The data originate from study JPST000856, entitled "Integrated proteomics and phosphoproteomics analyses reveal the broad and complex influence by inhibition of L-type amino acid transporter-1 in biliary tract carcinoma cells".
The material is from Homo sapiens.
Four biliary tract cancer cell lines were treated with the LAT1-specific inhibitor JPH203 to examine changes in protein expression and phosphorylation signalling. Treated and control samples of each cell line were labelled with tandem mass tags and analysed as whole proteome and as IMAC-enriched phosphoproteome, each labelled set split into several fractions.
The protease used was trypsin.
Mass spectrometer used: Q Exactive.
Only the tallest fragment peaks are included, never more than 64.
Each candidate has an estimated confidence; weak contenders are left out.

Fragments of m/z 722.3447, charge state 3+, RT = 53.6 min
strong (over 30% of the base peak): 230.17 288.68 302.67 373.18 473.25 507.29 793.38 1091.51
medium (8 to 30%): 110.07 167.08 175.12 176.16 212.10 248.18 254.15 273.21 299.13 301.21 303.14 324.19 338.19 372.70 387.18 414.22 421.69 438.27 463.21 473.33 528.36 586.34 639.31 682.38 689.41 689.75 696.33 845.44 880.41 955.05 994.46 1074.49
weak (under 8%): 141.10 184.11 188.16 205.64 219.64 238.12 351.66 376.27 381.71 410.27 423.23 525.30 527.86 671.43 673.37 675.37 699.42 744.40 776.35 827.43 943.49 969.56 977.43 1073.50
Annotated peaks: 175.12: y1+ | 639.31: y5+ | 696.33: y6+ | 793.38: y7+ | 880.41: y8+ | 994.46: y9+ | 1091.51: y10+ | 301.21: b1+ | 438.27: b2+ | 219.64: b2++ | 303.14: b3++ | 351.66: b4++ | 387.18: b5++ | 776.35: y7-NH3+ | 977.43: y9-NH3+ | 1073.50: y10-H2O+ | 1074.49: y10-NH3+ | 507.29: b3-H3PO4+ | 254.15: b3-H3PO4++ | 302.67: b4-H3PO4++ | 675.37: b5-H3PO4+ | 338.19: b5-H3PO4++ | 381.71: b6-H3PO4++ | 421.69: b6-H2O++ | 273.21: a1+ | 410.27: a2+ | 184.11: int PN-CO | 212.10: int PN | 299.13: int PNS | 110.07: Imm-H | 230.17: intact tag
Ranking:
  (tmt)-AHS(ph)PASTLPNSPGSTFER (0.99)
Modifications: a TMT 6/10/11-plex tag on the N-terminus and phosphorylation on S3
Share of listed intensity explained: 61%
Taxon: Homo sapiens
Measured neutral mass: 2164.012 Da
Residues the ladder does not order: S6-L8, S14-E17